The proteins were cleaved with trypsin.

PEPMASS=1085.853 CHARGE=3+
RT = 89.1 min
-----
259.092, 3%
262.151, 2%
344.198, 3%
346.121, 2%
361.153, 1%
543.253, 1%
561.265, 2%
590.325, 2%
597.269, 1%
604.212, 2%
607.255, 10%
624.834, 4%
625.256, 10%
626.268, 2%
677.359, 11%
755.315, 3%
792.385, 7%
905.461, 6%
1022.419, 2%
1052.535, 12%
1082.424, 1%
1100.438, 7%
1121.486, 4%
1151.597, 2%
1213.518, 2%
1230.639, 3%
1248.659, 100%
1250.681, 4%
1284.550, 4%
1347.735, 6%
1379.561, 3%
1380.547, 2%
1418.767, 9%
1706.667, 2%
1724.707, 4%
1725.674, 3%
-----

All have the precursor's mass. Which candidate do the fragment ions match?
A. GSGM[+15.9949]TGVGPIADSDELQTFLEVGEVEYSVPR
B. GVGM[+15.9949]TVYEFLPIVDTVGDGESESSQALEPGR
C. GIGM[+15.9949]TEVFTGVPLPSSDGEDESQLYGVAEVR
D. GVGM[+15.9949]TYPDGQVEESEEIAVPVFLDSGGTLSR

(D)

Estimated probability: 0.99
Assignments: 1248.659 y12, 1052.535 y10, 677.359 y7, 607.255 b6-H2O, 625.256 b6, 1418.767 y14, 792.385 y8, 1347.735 y13, 905.461 y9, 624.834 y12++, 1724.707 b16, 1121.486 b11, 1379.561 b13, 1230.639 y12-H2O, 344.198 PVF internal, 259.092 EE internal, 346.121 EES internal, 1151.597 y11, 1706.667 b16-H2O, 590.325 y6, 561.265 b6-CH4SO, 1022.419 b10, 262.151 y2, 361.153 b4, 597.269 a6